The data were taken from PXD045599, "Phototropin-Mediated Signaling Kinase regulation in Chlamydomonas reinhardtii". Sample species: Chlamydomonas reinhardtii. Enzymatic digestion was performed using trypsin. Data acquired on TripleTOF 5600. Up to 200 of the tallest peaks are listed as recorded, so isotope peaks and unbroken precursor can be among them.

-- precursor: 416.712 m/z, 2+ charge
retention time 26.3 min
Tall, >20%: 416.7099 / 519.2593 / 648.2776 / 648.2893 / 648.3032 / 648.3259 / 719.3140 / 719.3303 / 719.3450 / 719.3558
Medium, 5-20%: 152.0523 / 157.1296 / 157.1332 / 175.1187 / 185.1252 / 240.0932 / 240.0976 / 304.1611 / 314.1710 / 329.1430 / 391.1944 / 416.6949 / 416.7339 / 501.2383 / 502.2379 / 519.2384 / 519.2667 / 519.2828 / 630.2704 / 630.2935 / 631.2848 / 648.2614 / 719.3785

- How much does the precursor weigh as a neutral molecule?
  Computed: 831.409 Da. Method: (m/z − 1.00728) × 2.

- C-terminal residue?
  Arginine (R).

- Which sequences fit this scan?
  IAEQSER
P(correct): 99%

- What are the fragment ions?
  157.13: a2+, 175.12: y1+, 185.13: b2+, 304.16: y2+, 314.17: b3+, 329.14: internal-AEQ, 391.19: y3+, 416.71: precursor++, 501.24: y4-H2O+, 519.26: y4+, 630.29: y5-H2O+, 648.29: y5+, 719.33: y6+

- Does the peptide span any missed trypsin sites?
  No missed sites.

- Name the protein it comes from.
  14-3-3-like protein (erb14, Q7X7A7), residues 16 to 22.